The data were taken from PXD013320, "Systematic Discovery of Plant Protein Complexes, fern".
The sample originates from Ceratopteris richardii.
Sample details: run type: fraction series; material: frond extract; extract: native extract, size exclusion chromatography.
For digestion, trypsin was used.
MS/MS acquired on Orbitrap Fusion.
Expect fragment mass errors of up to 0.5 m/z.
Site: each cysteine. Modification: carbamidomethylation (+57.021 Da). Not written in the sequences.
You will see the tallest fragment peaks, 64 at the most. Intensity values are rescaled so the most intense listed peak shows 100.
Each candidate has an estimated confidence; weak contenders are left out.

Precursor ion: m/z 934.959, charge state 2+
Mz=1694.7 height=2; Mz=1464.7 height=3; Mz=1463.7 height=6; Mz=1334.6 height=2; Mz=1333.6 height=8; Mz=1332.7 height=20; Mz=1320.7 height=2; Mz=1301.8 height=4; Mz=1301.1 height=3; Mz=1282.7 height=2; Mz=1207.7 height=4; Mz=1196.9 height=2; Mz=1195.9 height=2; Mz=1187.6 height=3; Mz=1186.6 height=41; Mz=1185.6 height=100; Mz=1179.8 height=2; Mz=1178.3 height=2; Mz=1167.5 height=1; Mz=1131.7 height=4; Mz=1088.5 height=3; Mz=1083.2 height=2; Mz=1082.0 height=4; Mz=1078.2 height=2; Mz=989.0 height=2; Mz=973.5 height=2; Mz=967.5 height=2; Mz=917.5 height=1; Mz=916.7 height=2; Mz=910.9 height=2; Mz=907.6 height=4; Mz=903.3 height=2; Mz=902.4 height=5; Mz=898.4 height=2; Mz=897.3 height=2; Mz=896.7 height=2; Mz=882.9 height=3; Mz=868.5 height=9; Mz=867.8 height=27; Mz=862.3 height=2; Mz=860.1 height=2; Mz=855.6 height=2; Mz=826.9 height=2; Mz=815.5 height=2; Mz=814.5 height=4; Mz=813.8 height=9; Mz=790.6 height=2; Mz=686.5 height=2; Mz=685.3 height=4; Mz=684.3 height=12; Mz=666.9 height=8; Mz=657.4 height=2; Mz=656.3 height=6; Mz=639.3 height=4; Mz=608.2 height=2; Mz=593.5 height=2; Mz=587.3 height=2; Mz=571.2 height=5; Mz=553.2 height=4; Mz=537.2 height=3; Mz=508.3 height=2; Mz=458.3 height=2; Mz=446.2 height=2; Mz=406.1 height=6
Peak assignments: 1185.6 = y_11+, 1186.6 = y_11+ isotope, 1332.7 = y_12+, 684.3 = b_5+, 813.8 = y_14++, 868.5 = a_7+, 1333.6 = y_12+ isotope, 666.9 = y_12++, 406.1 = b_3+, 1463.7 = y_13+, 656.3 = a_5+, 902.4 = y_8+, 685.3 = b_5+ isotope, 537.2 = b_4+, 1088.5 = y_10+, 973.5 = y_9+, 587.3 = y_5+, 903.3 = y_8+ isotope, 458.3 = y_4+
Assignment: IEYMFPDASEVEALVR, 99%
PTMs: none
Chemical formula: C84H129N19O27S
Explained intensity: 65%
Cleavages seen: 9 of 15
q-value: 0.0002
Protein match: Adenosine 5'-phosphosulfate reductase (KP509_32G028100, Q6PMM2)
Location: 164-179
Neutral mass: 1867.903 Da
Residues the ladder does not order: I1-E2, S9-V11, A13-R16